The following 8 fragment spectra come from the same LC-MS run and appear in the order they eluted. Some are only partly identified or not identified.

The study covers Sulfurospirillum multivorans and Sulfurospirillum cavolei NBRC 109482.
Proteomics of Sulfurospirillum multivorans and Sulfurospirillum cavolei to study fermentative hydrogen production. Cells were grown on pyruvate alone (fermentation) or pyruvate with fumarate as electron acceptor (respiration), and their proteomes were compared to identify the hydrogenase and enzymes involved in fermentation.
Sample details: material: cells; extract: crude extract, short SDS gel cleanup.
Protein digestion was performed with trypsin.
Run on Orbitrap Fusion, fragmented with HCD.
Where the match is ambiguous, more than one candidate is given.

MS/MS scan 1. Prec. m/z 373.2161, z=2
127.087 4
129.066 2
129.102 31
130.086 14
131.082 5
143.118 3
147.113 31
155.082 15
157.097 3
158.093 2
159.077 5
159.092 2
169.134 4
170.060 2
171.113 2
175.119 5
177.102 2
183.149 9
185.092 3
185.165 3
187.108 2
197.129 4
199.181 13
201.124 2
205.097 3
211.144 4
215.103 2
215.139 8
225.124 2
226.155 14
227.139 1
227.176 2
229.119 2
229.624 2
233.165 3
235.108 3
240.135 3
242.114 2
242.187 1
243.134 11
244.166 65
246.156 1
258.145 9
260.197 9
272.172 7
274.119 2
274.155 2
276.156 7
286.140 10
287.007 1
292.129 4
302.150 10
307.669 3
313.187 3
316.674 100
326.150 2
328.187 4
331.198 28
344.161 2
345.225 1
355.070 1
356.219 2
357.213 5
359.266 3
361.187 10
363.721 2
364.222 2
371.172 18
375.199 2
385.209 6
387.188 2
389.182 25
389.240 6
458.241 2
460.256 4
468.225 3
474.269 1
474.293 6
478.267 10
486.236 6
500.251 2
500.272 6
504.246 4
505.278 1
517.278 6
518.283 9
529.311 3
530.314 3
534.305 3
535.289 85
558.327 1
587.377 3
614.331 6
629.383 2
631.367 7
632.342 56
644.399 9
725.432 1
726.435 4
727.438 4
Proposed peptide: LPGFSPK (strong)
Taxon: Sulfurospirillum multivorans | Stretches of unproven order: none
Interpreted peaks: int PG-CO (127.087); y1-H2O (129.102); y1-NH3 (130.086); y1 (147.113); int PG (155.082); int SP-CO (157.097); int GF-CO (177.102); a2 (183.149); int SP (185.092); int GF (205.097); b2 (211.144); y2-H2O (226.155); y2-NH3 (227.139); int FS (235.108); y2 (244.166); int GFS-H2O (274.119); int GFS (292.129); int PGF (302.150); y6-H2O^2 (307.669); y3-H2O (313.187); y6^2 (316.674); y3 (331.198); int PGFS (389.182); y4-H2O (460.256); y4 (478.267); int PGFSP (486.236); y5-H2O (517.278); y5 (535.289); y6-H2O (614.331); y6 (632.342)
Another precursor seems to contribute: TGLDVIK/2 at m/z 373.23, with b2 (159.077); y2 (260.197); y3 (359.266); b4 (387.188); y4 (474.293); y5 (587.377); y6 (644.399)

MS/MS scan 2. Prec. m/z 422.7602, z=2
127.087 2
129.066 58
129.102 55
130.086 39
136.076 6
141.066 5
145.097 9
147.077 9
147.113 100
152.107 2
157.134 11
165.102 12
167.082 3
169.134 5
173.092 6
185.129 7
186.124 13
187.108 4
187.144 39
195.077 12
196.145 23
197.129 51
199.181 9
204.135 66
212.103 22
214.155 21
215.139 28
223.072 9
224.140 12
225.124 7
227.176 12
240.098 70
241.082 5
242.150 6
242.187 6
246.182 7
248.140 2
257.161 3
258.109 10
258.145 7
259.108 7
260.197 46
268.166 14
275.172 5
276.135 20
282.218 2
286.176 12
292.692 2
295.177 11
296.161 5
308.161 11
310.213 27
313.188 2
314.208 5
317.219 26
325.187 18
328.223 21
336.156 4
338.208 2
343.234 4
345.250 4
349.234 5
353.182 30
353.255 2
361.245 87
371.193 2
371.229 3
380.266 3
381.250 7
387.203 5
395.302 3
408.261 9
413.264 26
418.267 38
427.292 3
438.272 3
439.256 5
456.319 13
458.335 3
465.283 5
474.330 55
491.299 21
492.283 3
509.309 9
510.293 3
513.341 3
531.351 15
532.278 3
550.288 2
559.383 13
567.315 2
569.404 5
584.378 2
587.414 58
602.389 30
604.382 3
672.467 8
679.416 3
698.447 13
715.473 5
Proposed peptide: EQLLTLK (weak); EQILTLK (weak)
Mass alone cannot separate the I and L versions.
Interpreted peaks (top candidate): y1-H2O (129.102); y1-NH3 (130.086); y1 (147.113); b2-H2O (240.098); b2-NH3 (241.082); y2-H2O (242.187); b2 (258.109); y2 (260.197); int LLT-H2O (310.213); int LLT (328.223); y3-H2O (343.234); y6-H2O^2 (349.234); b3-H2O (353.182); y3 (361.245); b3 (371.193); y4-H2O (456.319); y4 (474.330); b5-H2O (567.315); y5-H2O (569.404); y5 (587.414); y6-NH3 (698.447); y6 (715.473)
Another precursor seems to contribute: ATITLVVK/2 at m/z 422.78, with b2 (173.092); y2 (246.182); b3 (286.176); y3 (345.250); y4 (458.335); y5 (559.383); y6 (672.467)

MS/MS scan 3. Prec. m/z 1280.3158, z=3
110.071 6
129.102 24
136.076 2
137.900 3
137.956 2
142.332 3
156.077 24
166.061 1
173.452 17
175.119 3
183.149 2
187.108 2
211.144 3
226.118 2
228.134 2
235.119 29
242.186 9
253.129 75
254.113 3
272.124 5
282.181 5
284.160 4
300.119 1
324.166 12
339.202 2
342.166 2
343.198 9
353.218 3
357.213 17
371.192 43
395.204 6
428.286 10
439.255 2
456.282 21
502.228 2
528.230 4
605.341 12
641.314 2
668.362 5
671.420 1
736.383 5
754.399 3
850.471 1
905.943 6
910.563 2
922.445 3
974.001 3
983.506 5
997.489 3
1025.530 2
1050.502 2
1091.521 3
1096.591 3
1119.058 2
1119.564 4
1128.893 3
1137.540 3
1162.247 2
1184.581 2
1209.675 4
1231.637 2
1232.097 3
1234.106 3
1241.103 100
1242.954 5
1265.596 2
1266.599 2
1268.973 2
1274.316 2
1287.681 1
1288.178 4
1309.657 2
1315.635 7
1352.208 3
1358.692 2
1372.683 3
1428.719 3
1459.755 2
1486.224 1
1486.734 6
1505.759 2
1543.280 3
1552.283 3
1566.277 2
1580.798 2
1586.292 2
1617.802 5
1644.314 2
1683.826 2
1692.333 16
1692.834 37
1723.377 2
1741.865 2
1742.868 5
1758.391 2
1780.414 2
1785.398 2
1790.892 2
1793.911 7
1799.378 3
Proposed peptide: unidentified

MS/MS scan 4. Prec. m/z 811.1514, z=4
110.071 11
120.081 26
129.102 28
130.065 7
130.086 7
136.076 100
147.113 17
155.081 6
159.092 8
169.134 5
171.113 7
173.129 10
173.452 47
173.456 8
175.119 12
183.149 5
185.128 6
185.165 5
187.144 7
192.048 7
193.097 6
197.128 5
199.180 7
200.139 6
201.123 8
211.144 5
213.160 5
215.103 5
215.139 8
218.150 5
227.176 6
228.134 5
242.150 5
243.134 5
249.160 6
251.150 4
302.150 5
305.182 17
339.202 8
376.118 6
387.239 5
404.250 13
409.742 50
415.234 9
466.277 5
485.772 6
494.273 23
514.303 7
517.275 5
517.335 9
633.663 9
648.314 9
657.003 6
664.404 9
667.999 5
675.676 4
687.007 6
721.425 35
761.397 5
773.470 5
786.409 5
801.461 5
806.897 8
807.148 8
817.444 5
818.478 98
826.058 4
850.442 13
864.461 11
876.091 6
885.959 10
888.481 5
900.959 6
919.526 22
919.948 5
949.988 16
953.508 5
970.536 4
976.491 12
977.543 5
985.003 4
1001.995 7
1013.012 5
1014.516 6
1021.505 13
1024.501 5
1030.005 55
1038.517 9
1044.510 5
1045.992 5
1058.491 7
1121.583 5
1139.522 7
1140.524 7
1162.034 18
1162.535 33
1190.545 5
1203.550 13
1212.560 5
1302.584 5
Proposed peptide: not identified

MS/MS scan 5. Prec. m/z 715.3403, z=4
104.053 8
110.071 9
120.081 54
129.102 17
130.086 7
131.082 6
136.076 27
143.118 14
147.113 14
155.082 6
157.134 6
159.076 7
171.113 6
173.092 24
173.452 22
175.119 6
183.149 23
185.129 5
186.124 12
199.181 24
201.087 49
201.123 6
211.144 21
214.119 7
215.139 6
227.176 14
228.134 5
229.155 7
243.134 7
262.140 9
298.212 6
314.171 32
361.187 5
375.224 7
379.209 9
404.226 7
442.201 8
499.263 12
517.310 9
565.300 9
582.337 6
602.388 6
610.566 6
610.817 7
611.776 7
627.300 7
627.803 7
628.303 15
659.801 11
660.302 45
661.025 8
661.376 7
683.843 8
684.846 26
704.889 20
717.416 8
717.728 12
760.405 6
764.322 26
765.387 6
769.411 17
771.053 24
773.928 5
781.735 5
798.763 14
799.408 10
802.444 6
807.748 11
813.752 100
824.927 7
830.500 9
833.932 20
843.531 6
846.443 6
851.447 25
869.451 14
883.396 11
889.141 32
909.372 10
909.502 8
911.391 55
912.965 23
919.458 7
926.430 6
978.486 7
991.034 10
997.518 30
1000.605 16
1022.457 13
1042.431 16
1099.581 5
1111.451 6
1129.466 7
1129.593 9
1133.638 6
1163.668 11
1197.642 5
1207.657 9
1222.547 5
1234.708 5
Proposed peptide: unknown

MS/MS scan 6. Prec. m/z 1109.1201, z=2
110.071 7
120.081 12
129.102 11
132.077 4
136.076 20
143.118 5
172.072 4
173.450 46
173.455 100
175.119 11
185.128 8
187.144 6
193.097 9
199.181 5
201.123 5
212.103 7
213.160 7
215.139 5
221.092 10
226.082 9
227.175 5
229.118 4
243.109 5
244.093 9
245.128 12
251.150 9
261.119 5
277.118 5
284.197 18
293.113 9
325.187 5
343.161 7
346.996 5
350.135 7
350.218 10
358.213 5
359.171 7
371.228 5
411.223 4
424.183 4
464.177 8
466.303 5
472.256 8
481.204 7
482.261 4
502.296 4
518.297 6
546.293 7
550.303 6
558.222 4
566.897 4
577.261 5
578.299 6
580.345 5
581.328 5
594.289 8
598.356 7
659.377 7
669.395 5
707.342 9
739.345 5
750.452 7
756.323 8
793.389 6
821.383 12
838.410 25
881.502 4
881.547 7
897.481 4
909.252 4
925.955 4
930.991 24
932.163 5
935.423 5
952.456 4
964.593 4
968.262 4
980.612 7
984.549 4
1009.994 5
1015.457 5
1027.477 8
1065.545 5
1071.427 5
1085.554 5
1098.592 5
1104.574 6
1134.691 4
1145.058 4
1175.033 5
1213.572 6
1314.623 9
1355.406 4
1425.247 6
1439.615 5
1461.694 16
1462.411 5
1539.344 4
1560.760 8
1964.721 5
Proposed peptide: unknown

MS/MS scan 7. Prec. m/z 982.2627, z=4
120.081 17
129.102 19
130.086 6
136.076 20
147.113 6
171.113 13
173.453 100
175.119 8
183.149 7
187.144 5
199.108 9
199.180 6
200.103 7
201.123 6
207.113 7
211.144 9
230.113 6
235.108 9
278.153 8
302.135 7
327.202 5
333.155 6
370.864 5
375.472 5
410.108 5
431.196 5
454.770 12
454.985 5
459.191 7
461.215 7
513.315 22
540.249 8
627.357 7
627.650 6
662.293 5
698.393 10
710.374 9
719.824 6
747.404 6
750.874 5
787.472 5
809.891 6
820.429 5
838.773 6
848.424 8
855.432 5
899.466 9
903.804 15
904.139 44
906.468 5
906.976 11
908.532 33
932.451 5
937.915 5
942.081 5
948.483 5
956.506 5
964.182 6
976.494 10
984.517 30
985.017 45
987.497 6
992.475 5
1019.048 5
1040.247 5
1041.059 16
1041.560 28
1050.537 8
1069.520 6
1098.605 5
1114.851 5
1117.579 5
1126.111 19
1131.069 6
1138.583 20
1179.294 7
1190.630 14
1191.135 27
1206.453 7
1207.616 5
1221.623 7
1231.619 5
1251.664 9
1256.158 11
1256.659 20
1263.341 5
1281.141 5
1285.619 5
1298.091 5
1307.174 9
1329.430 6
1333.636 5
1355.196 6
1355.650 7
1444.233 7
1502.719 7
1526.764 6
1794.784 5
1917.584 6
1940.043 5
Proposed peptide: no peptide assigned

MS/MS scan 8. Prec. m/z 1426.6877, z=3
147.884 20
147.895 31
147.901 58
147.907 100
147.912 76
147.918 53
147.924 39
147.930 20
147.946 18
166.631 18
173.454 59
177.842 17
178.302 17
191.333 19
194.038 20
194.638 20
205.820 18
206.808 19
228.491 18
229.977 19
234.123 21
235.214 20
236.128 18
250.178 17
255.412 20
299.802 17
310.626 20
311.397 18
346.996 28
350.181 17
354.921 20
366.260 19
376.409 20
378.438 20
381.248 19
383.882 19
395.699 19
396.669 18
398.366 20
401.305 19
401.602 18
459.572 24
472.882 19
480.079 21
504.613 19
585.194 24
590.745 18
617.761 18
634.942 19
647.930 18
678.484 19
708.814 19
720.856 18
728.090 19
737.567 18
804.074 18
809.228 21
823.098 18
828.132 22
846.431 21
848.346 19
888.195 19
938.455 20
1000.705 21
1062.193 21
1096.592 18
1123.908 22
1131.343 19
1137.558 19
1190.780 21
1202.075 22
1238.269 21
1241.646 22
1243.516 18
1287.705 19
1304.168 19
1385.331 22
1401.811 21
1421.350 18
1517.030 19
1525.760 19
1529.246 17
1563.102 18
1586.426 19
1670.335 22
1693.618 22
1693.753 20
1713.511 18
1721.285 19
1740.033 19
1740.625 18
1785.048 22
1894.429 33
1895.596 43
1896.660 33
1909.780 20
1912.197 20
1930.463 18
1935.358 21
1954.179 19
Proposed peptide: not identified